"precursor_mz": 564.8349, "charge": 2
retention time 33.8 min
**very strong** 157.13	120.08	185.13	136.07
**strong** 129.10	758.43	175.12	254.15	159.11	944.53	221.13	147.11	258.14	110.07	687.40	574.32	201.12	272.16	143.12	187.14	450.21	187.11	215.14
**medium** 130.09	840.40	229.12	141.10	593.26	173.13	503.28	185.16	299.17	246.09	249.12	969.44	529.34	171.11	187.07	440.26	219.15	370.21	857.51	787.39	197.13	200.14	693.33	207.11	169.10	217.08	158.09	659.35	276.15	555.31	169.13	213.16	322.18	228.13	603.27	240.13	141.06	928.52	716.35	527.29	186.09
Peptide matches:
  ALSVALANIEK 0.99
Precursor error: +0.2 ppm
Bond coverage: 8 of 10
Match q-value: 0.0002
Peak identities:
157.13  a2
185.13  b2
129.10  y1-H2O
758.43  y7
254.15  b3-H2O
944.53  y9
147.11  y1
258.14  y2-H2O
687.40  y6
574.32  y5
272.16  b3
130.09  y1-NH3
503.28  y4
299.17  int(LAN)
370.21  int(ALAN)
857.51  y8
276.15  y2

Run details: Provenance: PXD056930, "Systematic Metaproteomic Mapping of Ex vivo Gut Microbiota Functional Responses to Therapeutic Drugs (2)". Sample conditions: organism: human gut metagenome; material: feces (ex vivo cultured gut microbiota). Digestion enzyme: trypsin. Fragmentation was carried out by HCD, with Orbitrap Exploris 480 as the instrument.